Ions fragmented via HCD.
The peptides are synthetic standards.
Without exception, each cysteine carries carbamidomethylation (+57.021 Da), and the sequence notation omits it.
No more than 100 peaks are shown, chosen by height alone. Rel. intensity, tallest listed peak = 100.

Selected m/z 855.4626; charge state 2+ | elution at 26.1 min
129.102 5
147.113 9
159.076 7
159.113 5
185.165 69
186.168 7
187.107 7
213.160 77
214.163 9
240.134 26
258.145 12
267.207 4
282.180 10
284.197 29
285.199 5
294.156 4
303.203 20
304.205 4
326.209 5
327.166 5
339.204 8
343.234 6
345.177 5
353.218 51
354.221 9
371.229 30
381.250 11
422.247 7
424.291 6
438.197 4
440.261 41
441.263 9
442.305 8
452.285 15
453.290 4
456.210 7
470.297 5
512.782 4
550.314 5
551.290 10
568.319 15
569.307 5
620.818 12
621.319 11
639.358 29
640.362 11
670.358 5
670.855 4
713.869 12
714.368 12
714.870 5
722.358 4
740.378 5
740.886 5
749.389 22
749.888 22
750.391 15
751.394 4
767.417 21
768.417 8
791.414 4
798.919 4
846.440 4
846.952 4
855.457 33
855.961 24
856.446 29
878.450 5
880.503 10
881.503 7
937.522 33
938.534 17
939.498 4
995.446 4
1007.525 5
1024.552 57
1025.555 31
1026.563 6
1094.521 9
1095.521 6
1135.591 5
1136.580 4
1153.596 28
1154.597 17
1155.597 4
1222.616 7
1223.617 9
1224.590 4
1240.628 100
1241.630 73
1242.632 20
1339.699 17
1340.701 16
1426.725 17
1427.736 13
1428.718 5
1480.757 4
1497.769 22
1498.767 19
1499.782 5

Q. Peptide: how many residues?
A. Residues: 17.

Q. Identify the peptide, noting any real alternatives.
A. {"LVASVSESGLQAQHGVK": 0.99}

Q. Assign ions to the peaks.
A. 147.113 is y1 +K, 303.203 is y3 +GV, 440.261 is y4 +H, 568.319 is y5 +Q, 639.358 is y6 +A, 767.417 is y7 +Q, 880.503 is y8 +L, 937.522 is y9 +G, 1024.552 is y10 +S, 512.782 is y10 2+, 1153.596 is y11 +E, 1240.628 is y12 +S, 620.818 is y12 2+, 1339.699 is y13 +V, 670.358 is y13 2+, 1426.725 is y14 +S, 713.869 is y14 2+, 1497.769 is y15 +A, 749.389 is y15 2+, 798.919 is y16 2+ +V, 213.160 is b2 +LV, 284.197 is b3 +A, 371.229 is b4 +S, 470.297 is b5 +V, 129.102 is y1-H2O, 551.290 is y5-NH3, 1007.525 is y10-NH3, 1135.591 is y11-H2O, 1136.580 is y11-NH3, 1222.616 is y12-H2O, 740.378 is y15-H2O 2+, 353.218 is b4-H2O, 452.285 is b5-H2O, 185.165 is a2, 343.234 is a4, 442.305 is a5, 846.952 is precursor-NH3 2+, 855.457 is precursor 2+, 159.076 is internal-AS, 159.113 is internal-SV-CO, 187.107 is internal-SV, 240.134 is internal-VAS-H2O, 258.145 is internal-VAS, 294.156 is internal-HGV, 345.177 is internal-ASVS, 186.168 is a2 M+1, 214.163 is b2 M+1, 285.199 is b3 M+1, 304.205 is y3 M+1, 354.221 is b4-H2O M+1, 441.263 is y4 M+1, 453.290 is b5-H2O M+1, 621.319 is y12 2+ M+1, 640.362 is y6 M+1, 670.855 is y13 2+ M+1, 714.368 is y14 2+ M+1, 714.870 is y14 2+ M+2, 740.886 is y15-H2O 2+ M+1, 749.888 is y15 2+ M+1, 750.391 is y15 2+ M+2, 768.417 is y7 M+1, 855.961 is precursor 2+ M+1, 881.503 is y8 M+1, 938.534 is y9 M+1, 1025.555 is y10 M+1, 1026.563 is y10 M+2, 1154.597 is y11 M+1, 1155.597 is y11 M+2, 1223.617 is y12-H2O M+1, 1241.630 is y12 M+1, 1242.632 is y12 M+2, 1340.701 is y13 M+1, 1427.736 is y14 M+1, 1498.767 is y15 M+1, 1499.782 is y15 M+2

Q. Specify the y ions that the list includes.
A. y1, y3, y4, y5, y6, y7, y8, y9, y10, y11, y12, y13, y14, y15 and y16.

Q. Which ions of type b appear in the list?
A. b2, b3, b4 and b5.

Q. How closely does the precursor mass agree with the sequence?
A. m/z (calc) = 855.4627; error = -0.1 ppm.

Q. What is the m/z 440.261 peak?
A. The signal at m/z 440.261 corresponds to y4, namely the last 4 residues (HGVK), charge 1+.